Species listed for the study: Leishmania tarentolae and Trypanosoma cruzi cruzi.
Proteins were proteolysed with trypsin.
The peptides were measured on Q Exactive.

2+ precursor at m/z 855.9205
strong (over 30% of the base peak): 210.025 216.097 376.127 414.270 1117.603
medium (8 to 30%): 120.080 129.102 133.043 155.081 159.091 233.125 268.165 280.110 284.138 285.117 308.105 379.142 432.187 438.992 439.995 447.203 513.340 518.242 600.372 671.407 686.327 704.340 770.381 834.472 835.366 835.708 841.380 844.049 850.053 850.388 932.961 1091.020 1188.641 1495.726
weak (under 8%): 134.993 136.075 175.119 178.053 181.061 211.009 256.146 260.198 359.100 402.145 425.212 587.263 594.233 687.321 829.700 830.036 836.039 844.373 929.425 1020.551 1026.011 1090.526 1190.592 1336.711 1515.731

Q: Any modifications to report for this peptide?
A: Yes. Modification(s): carbamidomethylation on C3.

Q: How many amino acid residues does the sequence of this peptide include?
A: Residues: 15.

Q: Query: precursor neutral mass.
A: The neutral mass is 1709.826 Da, from (m/z − 1.00728) × 2.

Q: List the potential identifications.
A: {"SQC[Carbamidomethyl]FAPWYASVPGLK": 0.99}

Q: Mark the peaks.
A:
y4	414.27
y10	1117.60
b2	216.10
b3	376.13
internal-C[Carbamidomethyl]FA	379.14
y1-H2O	129.10
internal-C[Carbamidomethyl]F-CO	280.11
internal-C[Carbamidomethyl]F	308.11
internal-PW	284.14
internal-APWY	518.24
internal-PWY	447.20
y11	1188.64
y7	671.41
imm(F)	120.08
y8	834.47
imm(C(cam))	133.04
y5	513.34
y6	600.37
internal-PGL	268.17
imm(W)	159.09
internal-PWYASV	704.34
internal-PG	155.08
y13	1495.73
imm(Y)	136.08
y9	1020.55
b3-NH3	359.10
b5	594.23
internal-PW-CO	256.15
y2	260.20

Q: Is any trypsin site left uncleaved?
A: No.

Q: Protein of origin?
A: Pyruvate dehydrogenase E1 component subunit beta (C3747_20g79, A0A2V2XA32, Trypanosoma cruzi), residues 148 to 162 (other genes whose proteins hold it: 1).

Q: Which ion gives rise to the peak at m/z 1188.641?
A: You are looking at y11 at m/z 1188.641, which corresponds to the last 11 residues (APWYASVPGLK), charge 1+.